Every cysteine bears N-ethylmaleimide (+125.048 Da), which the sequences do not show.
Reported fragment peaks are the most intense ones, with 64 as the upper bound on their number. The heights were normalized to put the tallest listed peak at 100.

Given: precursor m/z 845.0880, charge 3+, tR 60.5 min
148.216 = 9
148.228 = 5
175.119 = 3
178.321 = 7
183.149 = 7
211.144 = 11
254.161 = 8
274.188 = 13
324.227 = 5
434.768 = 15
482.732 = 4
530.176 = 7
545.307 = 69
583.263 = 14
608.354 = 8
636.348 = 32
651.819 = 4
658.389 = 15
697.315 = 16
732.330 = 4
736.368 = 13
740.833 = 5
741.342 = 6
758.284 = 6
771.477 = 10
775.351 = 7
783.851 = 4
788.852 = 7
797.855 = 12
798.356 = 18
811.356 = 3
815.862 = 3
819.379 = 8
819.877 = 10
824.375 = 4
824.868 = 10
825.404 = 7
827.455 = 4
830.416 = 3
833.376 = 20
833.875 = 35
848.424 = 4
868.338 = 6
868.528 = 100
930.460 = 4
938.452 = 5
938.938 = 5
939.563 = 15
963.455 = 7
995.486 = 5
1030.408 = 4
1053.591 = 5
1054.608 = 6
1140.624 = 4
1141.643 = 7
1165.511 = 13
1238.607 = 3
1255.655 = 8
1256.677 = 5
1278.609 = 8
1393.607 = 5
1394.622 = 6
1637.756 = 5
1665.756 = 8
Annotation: {"175.12": "y_1 +R", "545.31": "y_5", "658.39": "y_6 +L", "771.48": "y_7 +L", "868.53": "y_8 +P", "434.77": "y_8++", "939.56": "y_9 +A", "1053.59": "y_10 +N", "1140.62": "y_11 +S", "1255.66": "y_12 +D", "254.16": "b_2 +PR", "636.35": "b_6", "848.42": "b_8 +PD", "963.46": "b_9 +D", "1165.51": "b_11 +SD", "583.26": "b_11++", "1278.61": "b_12 +L", "1393.61": "b_13 +D", "697.32": "b_13++", "740.83": "b_14++ +S", "797.86": "b_15++ +N", "1665.76": "b_16 +A", "833.38": "b_16++", "938.45": "b_18++ +PL", "830.42": "b_8-H2O", "732.33": "b_14-NH3++", "788.85": "b_15-H2O++", "824.38": "b_16-H2O++", "824.87": "b_16-NH3++", "608.35": "a_6", "183.15": "int(PL-CO)", "211.14": "int(PL)", "324.23": "int(PLL)", "530.18": "int(PDDSD)", "798.36": "b_15++ M+1", "833.88": "b_16++ M+1", "1394.62": "b_13 M+1"}
Rank 1: PRPEGVPDDSDLDSNAPLLPTTAR (firm, 99%)
Monoisotopic mass: 2532.2456 Da
Neutral mass: 2532.242 Da

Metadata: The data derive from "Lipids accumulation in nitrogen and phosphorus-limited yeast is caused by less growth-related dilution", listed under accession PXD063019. Species in the dataset: Yarrowia lipolytica and Rhodotorula toruloides. Digestion enzyme: trypsin. Which fragmentation method? HCD.